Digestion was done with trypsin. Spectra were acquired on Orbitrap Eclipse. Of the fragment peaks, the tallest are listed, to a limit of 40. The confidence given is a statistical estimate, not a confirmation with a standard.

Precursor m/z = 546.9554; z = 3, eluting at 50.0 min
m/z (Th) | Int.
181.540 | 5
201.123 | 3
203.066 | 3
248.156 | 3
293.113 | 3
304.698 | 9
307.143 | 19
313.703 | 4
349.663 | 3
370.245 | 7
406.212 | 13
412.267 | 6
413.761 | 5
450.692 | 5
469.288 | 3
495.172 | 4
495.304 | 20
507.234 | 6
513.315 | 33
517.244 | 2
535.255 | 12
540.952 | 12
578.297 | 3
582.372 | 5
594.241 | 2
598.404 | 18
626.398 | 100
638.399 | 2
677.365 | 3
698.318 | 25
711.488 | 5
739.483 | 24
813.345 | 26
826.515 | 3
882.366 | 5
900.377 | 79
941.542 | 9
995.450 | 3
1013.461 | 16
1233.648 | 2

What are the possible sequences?
RGVVTLLSDYEVC[Carbamidomethyl]K
ID confidence: 99%

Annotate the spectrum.
201.123 -> internal-VT, 203.066 -> internal-SD, 248.156 -> b5-18^2, 293.113 -> internal-YE, 304.698 -> b6-18^2, 307.143 -> y2, 313.703 -> b6^2, 349.663 -> y5^2, 370.245 -> b7^2, 406.212 -> y3, 412.267 -> b4, 413.761 -> b8^2, 450.692 -> y7^2, 495.172 -> internal-SDYE, 495.304 -> b5-18, 507.234 -> y8^2, 513.315 -> b5, 517.244 -> y4-18, 535.255 -> y4, 540.952 -> precursor-18^3, 598.404 -> a6, 626.398 -> b6, 698.318 -> y5, 711.488 -> a7, 739.483 -> b7, 813.345 -> y6, 826.515 -> b8, 882.366 -> y7-18, 900.377 -> y7, 941.542 -> b9, 995.450 -> y8-18, 1013.461 -> y8, 1233.648 -> b11

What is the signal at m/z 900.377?
Ion y7 is the peak at m/z 900.377: the last 7 residues (SDYEVCK), charge 1+.

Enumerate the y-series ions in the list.
y2, y3, y4, y5, y6, y7 and y8.